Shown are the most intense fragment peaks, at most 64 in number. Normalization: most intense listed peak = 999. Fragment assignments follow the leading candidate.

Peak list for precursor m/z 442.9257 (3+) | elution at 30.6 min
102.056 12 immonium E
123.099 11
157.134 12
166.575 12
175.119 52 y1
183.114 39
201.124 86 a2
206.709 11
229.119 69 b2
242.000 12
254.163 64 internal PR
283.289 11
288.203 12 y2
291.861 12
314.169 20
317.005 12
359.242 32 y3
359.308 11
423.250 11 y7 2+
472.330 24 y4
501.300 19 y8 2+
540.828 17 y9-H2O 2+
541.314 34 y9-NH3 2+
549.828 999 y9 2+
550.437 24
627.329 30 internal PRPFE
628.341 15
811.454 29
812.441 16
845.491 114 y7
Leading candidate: IDPRPFELAIR
Probability: 0.99
Calculated monoisotopic mass: 1325.7456 Da; Error: +7.3 ppm; Bonds covered: 7 of 10; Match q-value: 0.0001; Protein match: Efflux RND transporter periplasmic adaptor subunit (C3Y92_04845, A0A4P6HIG8); Measured neutral mass: 1325.755 Da; Order not shown by the fragments: I1-D2, P5-E7

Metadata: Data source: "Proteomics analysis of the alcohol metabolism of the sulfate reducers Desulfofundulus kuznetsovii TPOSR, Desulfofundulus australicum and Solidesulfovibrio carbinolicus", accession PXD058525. Experimental condition: material: cells; genotype: wild type; treatment: electron donor: methanol; dose: 20 mM; medium: sulfate basal medium with cobalt and vitamin B12; time: mid-exponential phase. Enzyme used for proteolysis: trypsin. Instrument: Orbitrap Exploris 480 (fragmentation by HCD).